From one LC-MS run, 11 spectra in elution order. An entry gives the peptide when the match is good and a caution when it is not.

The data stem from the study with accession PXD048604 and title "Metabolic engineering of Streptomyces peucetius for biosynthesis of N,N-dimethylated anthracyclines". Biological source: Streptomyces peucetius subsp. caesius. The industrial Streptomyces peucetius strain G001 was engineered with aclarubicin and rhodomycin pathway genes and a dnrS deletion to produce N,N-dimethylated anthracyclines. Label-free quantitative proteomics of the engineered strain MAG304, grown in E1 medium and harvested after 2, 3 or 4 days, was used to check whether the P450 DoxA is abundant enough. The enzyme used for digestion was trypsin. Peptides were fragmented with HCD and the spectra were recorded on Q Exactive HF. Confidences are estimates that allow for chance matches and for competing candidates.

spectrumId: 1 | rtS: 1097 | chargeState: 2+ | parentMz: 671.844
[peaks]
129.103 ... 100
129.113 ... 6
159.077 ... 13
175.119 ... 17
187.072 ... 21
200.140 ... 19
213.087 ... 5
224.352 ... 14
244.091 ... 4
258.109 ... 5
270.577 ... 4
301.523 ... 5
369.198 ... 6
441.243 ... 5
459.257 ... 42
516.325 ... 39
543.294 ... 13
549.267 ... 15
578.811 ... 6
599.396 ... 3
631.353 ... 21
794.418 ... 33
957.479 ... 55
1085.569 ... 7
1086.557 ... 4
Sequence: DAAKYYN(+0.98)NVKR - very likely
Modifications: deamidation on N7
Intensity explained: 58%
Protein's organism: Streptomyces peucetius
Matched peaks:
y1 175.119
y4 516.325
y5 631.353
y6 794.418
y7 957.479
y8 1085.569
y8^2 543.294
y9^2 578.811
b2 187.072
b3 258.109
b5 549.267
a2 159.077
int. AK 200.140
imm R 129.113

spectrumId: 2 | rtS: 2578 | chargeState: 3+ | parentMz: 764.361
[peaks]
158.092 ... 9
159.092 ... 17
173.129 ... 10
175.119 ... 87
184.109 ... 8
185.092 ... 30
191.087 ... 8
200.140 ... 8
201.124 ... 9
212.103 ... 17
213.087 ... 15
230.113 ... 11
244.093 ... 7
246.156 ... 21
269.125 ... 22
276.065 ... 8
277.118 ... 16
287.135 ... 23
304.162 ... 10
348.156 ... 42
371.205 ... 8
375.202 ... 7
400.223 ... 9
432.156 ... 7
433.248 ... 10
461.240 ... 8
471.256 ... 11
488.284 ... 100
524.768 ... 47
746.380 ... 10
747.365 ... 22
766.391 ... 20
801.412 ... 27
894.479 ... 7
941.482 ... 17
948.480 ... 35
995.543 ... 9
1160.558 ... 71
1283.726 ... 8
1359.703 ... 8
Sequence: (+57.02)-ATGVDC(+57.02)VGDAKPDFPTDLEAR - likely
Matched peaks:
y1 175.119
y2 246.156
y3 375.202
y4 488.284
y7 801.412
y8 948.480
y10 1160.558
y12 1359.703
b2 230.113
b3 287.135
y1-17 158.092
y4-17 471.256
b2-18 212.103
b3-18 269.125
int. PD-28 185.092
int. AK 200.140
int. PD 213.087
int. GDA 244.093
int. DC(+57.02) 276.065
int. GVDC(+57.02) 432.156

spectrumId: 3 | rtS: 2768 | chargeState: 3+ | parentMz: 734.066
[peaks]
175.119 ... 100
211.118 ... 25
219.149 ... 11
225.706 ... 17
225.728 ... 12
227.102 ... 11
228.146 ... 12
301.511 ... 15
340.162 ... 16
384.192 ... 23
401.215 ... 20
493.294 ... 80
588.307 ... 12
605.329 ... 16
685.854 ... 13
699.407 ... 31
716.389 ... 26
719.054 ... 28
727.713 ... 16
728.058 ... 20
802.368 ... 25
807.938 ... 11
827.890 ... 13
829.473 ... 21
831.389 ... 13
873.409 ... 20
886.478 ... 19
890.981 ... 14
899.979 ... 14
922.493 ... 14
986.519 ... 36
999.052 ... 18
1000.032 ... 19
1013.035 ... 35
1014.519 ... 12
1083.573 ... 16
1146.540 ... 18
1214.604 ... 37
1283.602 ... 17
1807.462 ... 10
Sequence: AREAGTSEAIIDRLTLTPER as its M+1 isotope - very likely
Modifications: none
Intensity explained: 71%
Protein's organism: Streptomyces peucetius
Matched peaks:
y1 175.119
y3 401.215
y6 716.389
y7 829.473
y8^2 493.294
y12^2 699.407
y16^2 886.478
y18^2 986.519
b2 228.146
b8 802.368
b9 873.409
b12 1214.604
b13^2 685.854
b17^2 899.979
b19^2 1013.035
y3-17 384.192
y9-17 1083.573
b2-17 211.118
b3-17 340.162
b17-18^2 890.981
precursor-18^3 727.713
precursor-17^3 728.058
int. PE 227.102

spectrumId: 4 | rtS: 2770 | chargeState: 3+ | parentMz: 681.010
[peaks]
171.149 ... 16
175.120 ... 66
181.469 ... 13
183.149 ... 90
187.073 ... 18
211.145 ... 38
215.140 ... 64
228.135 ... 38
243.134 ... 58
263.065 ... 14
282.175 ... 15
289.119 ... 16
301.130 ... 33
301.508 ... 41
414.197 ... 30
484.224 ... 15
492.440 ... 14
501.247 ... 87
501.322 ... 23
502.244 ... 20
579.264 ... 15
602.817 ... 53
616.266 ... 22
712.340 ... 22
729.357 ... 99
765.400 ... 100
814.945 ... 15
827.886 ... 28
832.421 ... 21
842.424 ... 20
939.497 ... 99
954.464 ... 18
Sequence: LEVYHTQTEPIIDYYR as its M+1 isotope - very likely
Modifications: none
Intensity explained: 58%
Protein's organism: Streptomyces peucetius
Matched peaks:
y1 175.120
y3 501.247
y4 616.266
y5 729.357
y7 939.497
b2 243.134
y3-17 484.224
y5-17 712.340
b8-18 954.464
a2 215.140
int. PI-28 183.149
int. PI 211.145
int. YH 301.130

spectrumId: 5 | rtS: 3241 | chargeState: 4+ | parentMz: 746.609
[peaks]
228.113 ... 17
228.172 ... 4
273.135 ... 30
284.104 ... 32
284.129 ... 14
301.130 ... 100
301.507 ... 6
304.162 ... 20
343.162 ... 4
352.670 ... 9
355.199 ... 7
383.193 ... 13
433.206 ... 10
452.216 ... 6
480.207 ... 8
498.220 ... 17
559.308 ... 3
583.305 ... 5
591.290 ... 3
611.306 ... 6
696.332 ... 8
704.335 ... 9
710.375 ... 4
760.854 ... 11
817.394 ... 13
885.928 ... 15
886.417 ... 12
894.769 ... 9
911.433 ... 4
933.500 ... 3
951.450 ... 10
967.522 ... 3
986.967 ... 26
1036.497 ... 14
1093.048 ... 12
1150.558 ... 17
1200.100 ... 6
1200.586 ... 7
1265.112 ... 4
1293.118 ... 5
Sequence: YHPGEVDLVAMHLEASGFPIDRDEER as its M+1 isotope - near certain
Modifications: none
Intensity explained: 72%
Matched peaks:
y2 304.162
y3 433.206
y5 704.335
y5^2 352.670
y12^2 696.332
y13^2 760.854
y14^2 817.394
y15^2 885.928
y16^2 951.450
y17^2 986.967
y18^2 1036.497
y19^2 1093.048
y20^2 1150.558
y21^2 1200.100
y23^2 1293.118
y24^3 894.769
b2 301.130
b8 911.433
a2 273.135
int. PGEV 383.193
int. PGEVD 498.220
int. PGEVDL 611.306

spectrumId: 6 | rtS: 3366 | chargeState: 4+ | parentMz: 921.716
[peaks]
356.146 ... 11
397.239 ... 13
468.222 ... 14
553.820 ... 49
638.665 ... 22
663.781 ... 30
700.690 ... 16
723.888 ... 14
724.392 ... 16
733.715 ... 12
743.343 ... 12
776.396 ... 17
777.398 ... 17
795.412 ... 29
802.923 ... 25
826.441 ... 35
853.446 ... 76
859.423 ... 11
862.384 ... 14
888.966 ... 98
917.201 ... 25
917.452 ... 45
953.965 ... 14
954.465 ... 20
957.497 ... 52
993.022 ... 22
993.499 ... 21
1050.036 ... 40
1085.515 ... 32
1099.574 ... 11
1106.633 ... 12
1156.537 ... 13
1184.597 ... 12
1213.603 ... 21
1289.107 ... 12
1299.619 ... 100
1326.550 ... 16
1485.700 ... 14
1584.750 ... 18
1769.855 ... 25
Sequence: ALEAGRIDGSDVDWVNAHATGTPAGDLAEFTTLRR as its M+1 isotope - very likely
Modifications: none
Intensity explained: 80%
Matched peaks:
y6^2 397.239
y9 1106.633
y9^2 553.820
y13^2 723.888
y15^2 802.923
y16^2 853.446
y17^2 888.966
y18^2 957.497
y18^3 638.665
y19^2 993.022
y20^2 1050.036
y21^2 1099.574
y22^3 795.412
b8 826.441
b11 1085.515
b12 1184.597
b13 1299.619
b14 1485.700
b14^2 743.343
b15 1584.750
b17 1769.855
b18^2 953.965
b26^2 1289.107
precursor-17^4 917.201
y13^2 13C 724.392
precursor-17^4 13C 917.452
b18^2 13C 954.465

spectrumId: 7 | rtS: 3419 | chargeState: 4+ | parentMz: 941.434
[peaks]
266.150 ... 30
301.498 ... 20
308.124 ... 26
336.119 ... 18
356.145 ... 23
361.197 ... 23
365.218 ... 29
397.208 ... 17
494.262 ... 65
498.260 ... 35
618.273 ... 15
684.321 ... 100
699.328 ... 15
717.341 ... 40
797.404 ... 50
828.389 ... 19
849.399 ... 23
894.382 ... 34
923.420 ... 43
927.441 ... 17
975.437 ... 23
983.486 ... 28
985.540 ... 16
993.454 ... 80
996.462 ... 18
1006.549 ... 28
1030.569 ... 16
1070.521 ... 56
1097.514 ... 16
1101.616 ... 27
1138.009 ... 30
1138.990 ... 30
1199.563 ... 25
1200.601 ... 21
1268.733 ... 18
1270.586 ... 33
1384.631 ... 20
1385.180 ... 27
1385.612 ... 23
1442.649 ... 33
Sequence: FEKSDGTEVPPAVEPEEFTTQGDAESWIGEHWR as its M+2 isotope - very likely
Modifications: none
Intensity explained: 66%
Protein's organism: Streptomyces peucetius
Matched peaks:
y2 361.197
y3 498.260
y5 684.321
y6 797.404
y7 983.486
y8 1070.521
y9 1199.563
y10 1270.586
y11 1385.612
y12 1442.649
y19^2 1138.009
y24^2 1384.631
y24^3 923.420
b8 894.382
b9 993.454
b9-18 975.437
int. PPA 266.150
int. EPE 356.145
int. VPPA 365.218
int. PAVE 397.208
int. PPAVE 494.262

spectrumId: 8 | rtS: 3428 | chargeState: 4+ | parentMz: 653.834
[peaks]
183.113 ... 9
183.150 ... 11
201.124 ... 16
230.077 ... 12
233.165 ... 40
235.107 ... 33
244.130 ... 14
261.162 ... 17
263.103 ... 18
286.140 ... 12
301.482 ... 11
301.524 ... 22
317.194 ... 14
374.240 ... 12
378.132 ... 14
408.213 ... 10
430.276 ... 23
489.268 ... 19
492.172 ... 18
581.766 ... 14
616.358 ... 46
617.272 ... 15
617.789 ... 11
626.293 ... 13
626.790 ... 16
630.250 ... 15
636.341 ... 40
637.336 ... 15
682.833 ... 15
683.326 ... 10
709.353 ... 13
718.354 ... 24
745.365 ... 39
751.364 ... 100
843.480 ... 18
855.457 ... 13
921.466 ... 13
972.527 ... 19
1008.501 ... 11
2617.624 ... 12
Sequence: LFDKKPMPSWGSDLSGIDFDNIK as its M+2 isotope - very likely
Modifications: none
Intensity explained: 46%
Protein's organism: Streptomyces peucetius
Matched peaks:
y3 374.240
y4 489.268
y5 636.341
y6 751.364
y8 921.466
y9 1008.501
b2 261.162
b13^2 745.365
b4-17^2 244.130
a2 233.165
int. GID 286.140
int. DFD 378.132
int. DFDN 492.172
int. PSWGSD 630.250

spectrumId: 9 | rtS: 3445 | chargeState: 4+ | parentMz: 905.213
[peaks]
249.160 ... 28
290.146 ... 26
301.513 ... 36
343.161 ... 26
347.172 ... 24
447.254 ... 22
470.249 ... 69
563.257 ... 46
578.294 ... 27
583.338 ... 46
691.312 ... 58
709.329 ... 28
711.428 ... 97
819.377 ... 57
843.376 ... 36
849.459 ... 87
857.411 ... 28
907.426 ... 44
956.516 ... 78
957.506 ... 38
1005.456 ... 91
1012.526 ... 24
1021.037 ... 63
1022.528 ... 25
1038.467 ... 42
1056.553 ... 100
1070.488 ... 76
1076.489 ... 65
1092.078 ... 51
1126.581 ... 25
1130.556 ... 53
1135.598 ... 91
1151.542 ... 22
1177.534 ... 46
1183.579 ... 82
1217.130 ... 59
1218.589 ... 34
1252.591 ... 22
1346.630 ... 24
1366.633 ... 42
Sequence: VQDEAGHGLYLYSAAETLGTSRDELLDKLHTGR as its M+2 isotope - very likely
Modifications: none
Intensity explained: 55%
Matched peaks:
y4 470.249
y5 583.338
y6 711.428
y15^2 849.459
y17^2 956.516
y18^2 1021.037
y19^2 1056.553
y20^2 1092.078
y21^2 1135.598
y22^2 1217.130
b3 343.161
b9 907.426
b10 1070.488
b11 1183.579
b12 1346.630
y18-17^2 1012.526
y21-18^2 1126.581
b22-18^2 1151.542

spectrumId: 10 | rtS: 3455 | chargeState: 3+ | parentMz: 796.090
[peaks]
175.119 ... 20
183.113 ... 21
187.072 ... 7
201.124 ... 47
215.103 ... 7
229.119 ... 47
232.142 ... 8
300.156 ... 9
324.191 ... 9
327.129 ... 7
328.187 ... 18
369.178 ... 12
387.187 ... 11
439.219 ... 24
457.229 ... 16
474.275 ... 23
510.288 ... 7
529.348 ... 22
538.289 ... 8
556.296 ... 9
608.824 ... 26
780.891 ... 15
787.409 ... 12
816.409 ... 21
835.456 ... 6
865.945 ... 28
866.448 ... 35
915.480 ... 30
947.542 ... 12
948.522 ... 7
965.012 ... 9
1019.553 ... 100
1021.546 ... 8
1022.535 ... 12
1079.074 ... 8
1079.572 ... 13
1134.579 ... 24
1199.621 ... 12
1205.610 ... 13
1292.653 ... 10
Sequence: EVLDVVVANTEPGDFRDQLLR as its M+1 isotope - near certain
Modifications: none
Intensity explained: 64%
Matched peaks:
y1 175.119
y4 529.348
y7 947.542
y7^2 474.275
y10^2 608.824
y13^2 780.891
y14^2 816.409
y15^2 865.945
y16^2 915.480
y17^2 965.012
y18^2 1022.535
y19^2 1079.074
b2 229.119
b4 457.229
b5 556.296
y10-17 1199.621
b3-18 324.191
b4-18 439.219
b5-18 538.289
a2 201.124
int. DV 215.103
int. VLD 328.187
y15^2 13C 866.448
y19^2 13C 1079.572

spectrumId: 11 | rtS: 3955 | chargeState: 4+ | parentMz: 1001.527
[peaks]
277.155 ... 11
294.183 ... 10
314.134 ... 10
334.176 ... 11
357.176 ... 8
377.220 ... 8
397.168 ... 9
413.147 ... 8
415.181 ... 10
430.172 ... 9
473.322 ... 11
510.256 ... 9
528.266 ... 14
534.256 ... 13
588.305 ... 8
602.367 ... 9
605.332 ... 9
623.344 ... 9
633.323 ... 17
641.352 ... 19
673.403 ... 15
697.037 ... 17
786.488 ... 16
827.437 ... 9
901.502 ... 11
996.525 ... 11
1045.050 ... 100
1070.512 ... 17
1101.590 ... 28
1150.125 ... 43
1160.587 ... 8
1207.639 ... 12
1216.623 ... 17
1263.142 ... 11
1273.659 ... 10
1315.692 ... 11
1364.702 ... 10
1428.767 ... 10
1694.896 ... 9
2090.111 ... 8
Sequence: YLGAEVPSETLLWQDPLPPVTHELVDAEDIAELKGR as its M+2 isotope - near certain
Modifications: none
Intensity explained: 85%
Matched peaks:
y4 473.322
y5 602.367
y6 673.403
y7 786.488
y8 901.502
y10 1101.590
y11 1216.623
y12 1315.692
y13 1428.767
y15 1694.896
y18^2 996.525
y19^2 1045.050
y19^3 697.037
y21^2 1150.125
y22^2 1207.639
y24^2 1364.702
b2 277.155
b3 334.176
b5 534.256
b6 633.323
b11 1160.587
b12 1273.659
y23-17^2 1263.142
a6 605.332
int. PPV 294.183
int. PSE 314.134
int. GAEV 357.176
int. PSET 415.181
int. WQD 430.172
int. PSETL 528.266
int. PSETLL 641.352